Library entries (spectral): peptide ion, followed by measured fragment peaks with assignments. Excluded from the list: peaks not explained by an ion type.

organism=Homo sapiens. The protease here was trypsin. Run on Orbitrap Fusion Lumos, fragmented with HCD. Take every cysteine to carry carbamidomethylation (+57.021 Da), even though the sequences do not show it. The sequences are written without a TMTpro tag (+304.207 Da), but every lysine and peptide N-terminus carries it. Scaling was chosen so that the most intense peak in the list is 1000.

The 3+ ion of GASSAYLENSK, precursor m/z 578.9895
136.076, 691 = imm. Y
215.139, 50 = internal-LE-CO
243.134, 62 = internal-LE
249.159, 68 = internal-YL-CO
269.679, 23 = y2++
277.155, 44 = internal-YL
305.214, 73 = whole tag
317.696, 17 = y3-H2O++
318.188, 19 = y3-NH3++
362.236, 28 = b1
433.273, 49 = b2
451.320, 314 = y1
520.305, 55 = b3
520.341, 33 = y2-H2O
538.352, 273 = y2
589.327, 154 = b4-H2O
607.337, 212 = b4
634.384, 36 = y3-H2O
635.369, 128 = y3-NH3
650.380, 99 = a5
652.395, 329 = y3
660.364, 92 = b5-H2O
678.374, 1000 = b5
763.427, 64 = y4-H2O
764.412, 146 = y4-NH3
781.438, 184 = y4
813.443, 133 = a6
841.438, 709 = b6
877.495, 47 = y5-NH3
894.522, 36 = y5
954.521, 85 = b7
1083.564, 39 = b8
Est. probability: 0.99

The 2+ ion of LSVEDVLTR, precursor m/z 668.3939
158.092, 55 = y1-NH3
175.119, 311 = y1
259.140, 112 = y2-NH3
276.167, 63 = y2
305.214, 83 = whole tag
372.224, 64 = y3-NH3
389.250, 53 = y3
390.304, 83 = a1
418.299, 212 = b1
488.319, 1000 = y4
505.331, 107 = b2
603.346, 167 = y5
604.399, 100 = b3
659.389, 128 = precursor-H2O++
732.389, 32 = y6
733.442, 110 = b4
831.456, 53 = y7
848.468, 802 = b5
918.488, 291 = y8
947.537, 245 = b6
1060.620, 129 = b7
1143.662, 26 = b8-H2O
Est. probability: 0.99